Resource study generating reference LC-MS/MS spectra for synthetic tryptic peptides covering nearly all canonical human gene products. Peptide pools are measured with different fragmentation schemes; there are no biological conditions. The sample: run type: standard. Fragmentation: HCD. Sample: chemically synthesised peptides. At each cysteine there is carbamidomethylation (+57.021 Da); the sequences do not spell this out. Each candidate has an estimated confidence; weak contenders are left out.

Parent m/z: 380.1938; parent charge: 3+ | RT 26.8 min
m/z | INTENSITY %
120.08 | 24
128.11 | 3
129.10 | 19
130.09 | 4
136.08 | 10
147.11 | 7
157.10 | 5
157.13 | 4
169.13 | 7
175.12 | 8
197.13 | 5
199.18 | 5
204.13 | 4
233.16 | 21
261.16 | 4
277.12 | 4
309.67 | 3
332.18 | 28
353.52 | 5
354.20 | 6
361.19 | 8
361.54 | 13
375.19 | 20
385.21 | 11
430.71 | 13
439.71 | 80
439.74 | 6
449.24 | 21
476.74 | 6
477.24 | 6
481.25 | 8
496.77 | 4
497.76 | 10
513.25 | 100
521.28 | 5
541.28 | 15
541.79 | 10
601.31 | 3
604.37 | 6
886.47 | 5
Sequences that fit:
#1 LFEMTGERR (0.99)
Monoisotopic mass: 1137.5601 Da
Explained intensity: 53%
Bonds covered: 5 of 8
Precursor neutral mass: 1137.560 Da
Order taken from the database: T5-R8
Marked peaks: 120.08 is imm. F, 175.12 is y1, 233.16 is a2, 261.16 is b2, 277.12 is int FE, 309.67 is y5^2, 375.19 is y6^2, 430.71 is y7-H2O^2, 439.71 is y7^2, 513.25 is y8^2, 601.31 is y5-NH3